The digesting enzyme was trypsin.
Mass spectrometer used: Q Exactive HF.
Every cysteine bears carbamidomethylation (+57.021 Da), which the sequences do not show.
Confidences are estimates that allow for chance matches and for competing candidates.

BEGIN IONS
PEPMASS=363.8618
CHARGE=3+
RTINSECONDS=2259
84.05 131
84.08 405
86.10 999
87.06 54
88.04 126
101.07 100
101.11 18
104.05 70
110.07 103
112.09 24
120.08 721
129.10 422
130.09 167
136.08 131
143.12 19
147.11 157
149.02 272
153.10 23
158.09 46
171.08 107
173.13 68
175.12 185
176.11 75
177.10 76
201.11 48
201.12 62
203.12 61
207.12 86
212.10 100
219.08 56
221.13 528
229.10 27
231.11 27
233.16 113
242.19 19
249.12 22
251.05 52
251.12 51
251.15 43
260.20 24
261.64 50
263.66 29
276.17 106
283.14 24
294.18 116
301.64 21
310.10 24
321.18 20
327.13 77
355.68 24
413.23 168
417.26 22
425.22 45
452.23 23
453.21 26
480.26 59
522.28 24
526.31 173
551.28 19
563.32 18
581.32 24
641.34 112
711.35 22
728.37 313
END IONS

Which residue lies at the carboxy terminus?
R (arginine).

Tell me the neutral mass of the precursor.
Computed: 1088.564 Da. Method: (m/z − 1.00728) × 3.

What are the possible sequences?
TFISDIHTR
Certainty: very strong
Alternatives: none close

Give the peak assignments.
86.10 is Imm-L/I, 88.04 is Imm-D, 110.07 is Imm-H, 112.09 is Imm-R-NH3, 120.08 is Imm-F, 158.09 is y1-NH3, 173.13 is internal IS-CO, 175.12 is y1, 201.12 is internal IS, 207.12 is y3^2+, 221.13 is a2, 231.11 is b2-H2O, 249.12 is b2, 251.15 is internal IH, 263.66 is y4^2+, 276.17 is y2, 321.18 is y5^2+, 355.68 is y6-H2O^2+, 413.23 is y3, 526.31 is y4, 641.34 is y5, 711.35 is y6-NH3, 728.37 is y6

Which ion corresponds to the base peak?
Peak m/z 86.10 -> Imm-L/I: the immonium ion of leucine or isoleucine.